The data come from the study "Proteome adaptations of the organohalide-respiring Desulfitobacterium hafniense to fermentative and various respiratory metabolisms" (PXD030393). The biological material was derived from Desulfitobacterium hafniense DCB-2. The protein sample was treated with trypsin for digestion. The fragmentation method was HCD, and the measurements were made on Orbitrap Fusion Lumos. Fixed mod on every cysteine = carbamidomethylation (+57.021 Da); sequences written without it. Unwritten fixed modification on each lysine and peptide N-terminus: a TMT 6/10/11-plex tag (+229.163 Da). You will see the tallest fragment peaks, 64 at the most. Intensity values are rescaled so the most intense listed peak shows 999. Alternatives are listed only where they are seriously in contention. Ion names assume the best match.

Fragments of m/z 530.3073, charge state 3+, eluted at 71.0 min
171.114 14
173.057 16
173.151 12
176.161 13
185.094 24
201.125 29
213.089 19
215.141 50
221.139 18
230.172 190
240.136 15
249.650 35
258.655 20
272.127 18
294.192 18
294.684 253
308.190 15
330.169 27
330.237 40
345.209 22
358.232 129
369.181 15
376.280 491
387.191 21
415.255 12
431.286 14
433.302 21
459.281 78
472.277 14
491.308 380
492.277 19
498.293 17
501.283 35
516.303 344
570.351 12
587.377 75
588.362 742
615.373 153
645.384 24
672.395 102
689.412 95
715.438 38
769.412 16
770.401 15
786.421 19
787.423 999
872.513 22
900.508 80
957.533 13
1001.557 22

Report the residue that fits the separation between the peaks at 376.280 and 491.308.
Gap of 115.028 observed, consistent with residue mass 115.027 for aspartate (D).

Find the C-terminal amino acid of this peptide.
That is lysine (K).

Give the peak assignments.
y1 +K (376.280) | y2 +D (491.308) | y3 +P (588.362) | y3^2 (294.684) | y4 +T (689.412) | y4^2 (345.209) | b1 +Q (358.232) | b2 +T (459.281) | b3 +G (516.303) | b4 +V (615.373) | b5 +G (672.395) | b6 +D (787.423) | b7 +I (900.508) | b8 +T (1001.557) | y3-18 (570.351) | b3-18 (498.293) | b6-18 (769.412) | b6-17 (770.401) | a1 (330.237) | a2 (431.286) | a4 (587.377) | a7 (872.513) | internal GD (173.057) | internal PD-28 (185.094) | internal PD (213.089) | internal IT (215.141) | internal VGD (272.127) | internal DIT (330.169) | internal GDIT (387.191) | whole tag (230.172)

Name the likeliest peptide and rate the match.
- QTGVGDITPDK | 99%

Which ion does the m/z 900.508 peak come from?
The peak at m/z 900.508 is the ion b7, which here means the first 7 residues (QTGVGDI), charge 1+.

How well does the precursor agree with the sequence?
The m/z calculates to 530.3031, so the error is +8.0 ppm.